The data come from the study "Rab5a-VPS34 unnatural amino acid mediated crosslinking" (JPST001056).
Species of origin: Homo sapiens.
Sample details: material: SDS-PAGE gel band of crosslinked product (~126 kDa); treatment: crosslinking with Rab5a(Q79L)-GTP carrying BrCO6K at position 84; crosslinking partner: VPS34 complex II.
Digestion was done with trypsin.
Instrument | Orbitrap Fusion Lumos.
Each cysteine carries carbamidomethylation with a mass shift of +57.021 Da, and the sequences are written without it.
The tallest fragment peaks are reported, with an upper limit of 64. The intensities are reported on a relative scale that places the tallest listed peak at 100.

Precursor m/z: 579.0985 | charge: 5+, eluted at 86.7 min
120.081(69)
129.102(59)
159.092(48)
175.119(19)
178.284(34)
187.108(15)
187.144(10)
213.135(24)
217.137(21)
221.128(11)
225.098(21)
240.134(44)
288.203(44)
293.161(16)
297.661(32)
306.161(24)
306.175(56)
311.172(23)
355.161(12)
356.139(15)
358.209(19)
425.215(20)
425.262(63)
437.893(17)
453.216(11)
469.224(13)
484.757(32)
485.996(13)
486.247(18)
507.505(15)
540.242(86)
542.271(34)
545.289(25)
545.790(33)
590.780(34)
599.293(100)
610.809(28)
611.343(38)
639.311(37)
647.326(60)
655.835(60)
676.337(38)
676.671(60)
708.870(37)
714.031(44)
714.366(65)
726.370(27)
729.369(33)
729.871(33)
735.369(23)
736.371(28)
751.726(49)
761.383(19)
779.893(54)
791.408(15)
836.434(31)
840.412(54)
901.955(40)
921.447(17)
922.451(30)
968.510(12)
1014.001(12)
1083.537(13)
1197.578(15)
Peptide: (pyro)-QKANDVLLSHMITFLNDKNDWHLR
Confidence: very strong, 99%
Competing matches: -
Modified residues: cyclisation to pyroglutamate on the N-terminus
Elemental formula: C129H199N37O37S
Error: +0.4 ppm
Bond coverage: 22 of 23
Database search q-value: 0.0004
Protein match: Phosphoinositide 3-kinase regulatory subunit 4 (PIK3R4, Q99570)
Protein positions: 571-594
Organism: Homo sapiens
Residues whose order the peaks leave open: Q1-K2
Interpreted peaks:
175.12: y1 +R
288.20: y2 +L
425.26: y3 +H
213.14: y3++
611.34: y4 +W
306.18: y4++
726.37: y5 +D
840.41: y6 +N
968.51: y7 +K
484.76: y7++
1083.54: y8 +D
542.27: y8++
1197.58: y9 +N
599.29: y9++
655.84: y10++ +L
729.37: y11++ +F
779.89: y12++ +T
836.43: y13++ +I
901.96: y14++ +M
647.33: y15+++ +H
1014.00: y16++ +S
676.34: y16+++
714.03: y17+++ +L
751.73: y18+++ +L
240.13: b2 +(pyro)-QK
311.17: b3 +A
425.22: b4 +N
540.24: b5 +D
639.31: b6 +V
545.29: b10++
610.81: b11++ +M
791.41: b14++ +ITF
297.66: y4-NH3++
590.78: y9-NH3++
293.16: b3-H2O
735.37: b7-NH3
708.87: b13-H2O++
225.10: int SH
356.14: int SHM
469.22: int LSHM
120.08: imm(F)
159.09: imm(W)
545.79: b10++ isotope
676.67: y16+++ isotope
714.37: y17+++ isotope
729.87: y11++ isotope